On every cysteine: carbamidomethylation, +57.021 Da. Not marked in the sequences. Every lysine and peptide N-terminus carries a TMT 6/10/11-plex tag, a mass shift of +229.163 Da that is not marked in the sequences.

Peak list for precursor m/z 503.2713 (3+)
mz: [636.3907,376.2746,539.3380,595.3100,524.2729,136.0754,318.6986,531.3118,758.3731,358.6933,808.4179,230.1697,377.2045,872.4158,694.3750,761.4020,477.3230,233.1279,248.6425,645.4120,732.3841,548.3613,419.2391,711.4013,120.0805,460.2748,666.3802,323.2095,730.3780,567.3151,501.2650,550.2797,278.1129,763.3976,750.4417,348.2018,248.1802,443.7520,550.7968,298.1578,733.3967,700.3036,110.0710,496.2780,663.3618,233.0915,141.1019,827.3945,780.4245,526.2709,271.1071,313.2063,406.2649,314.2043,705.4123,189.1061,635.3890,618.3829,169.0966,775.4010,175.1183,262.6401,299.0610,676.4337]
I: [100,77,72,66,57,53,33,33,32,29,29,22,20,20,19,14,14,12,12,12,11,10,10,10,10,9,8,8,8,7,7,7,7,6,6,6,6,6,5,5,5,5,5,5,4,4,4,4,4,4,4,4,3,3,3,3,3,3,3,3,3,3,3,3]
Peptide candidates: {"M(ox)FAYNPYK": "very strong"}
Share of listed intensity explained: 71%
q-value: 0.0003
From protein: threonine--tRNA ligase (CTHT_0048800, G0SB41)
Position in protein: 220-227
Taxon: Chaetomium thermophilum
Measured neutral mass: 1506.792 Da
Order not shown by the fragments: none
Assignments:
  376.2746 y1+ +K
  539.3380 y2+ +Y
  636.3907 y3+ +P
  318.6986 y3++
  377.2045 b1+ +M(ox)
  524.2729 b2+ +F
  595.3100 b3+ +A
  758.3731 b4+ +Y
  872.4158 b5+ +N
  618.3829 y3-H2O+
  460.2748 b2-CH4SO+
  531.3118 b3-CH4SO+
  694.3750 b4-CH4SO+
  808.4179 b5-CH4SO+
  496.2780 a2+
  567.3151 a3+
  730.3780 a4+
  278.1129 YN internal
  120.0805 imm(F)
  136.0754 imm(Y)
  230.1697 cleaved tag

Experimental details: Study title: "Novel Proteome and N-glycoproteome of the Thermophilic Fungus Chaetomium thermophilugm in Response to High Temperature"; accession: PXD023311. Organism(s): Thermochaetoides thermophila. The enzyme used for digestion was trypsin. Recorded with HCD fragmentation (instrument: Q Exactive Plus).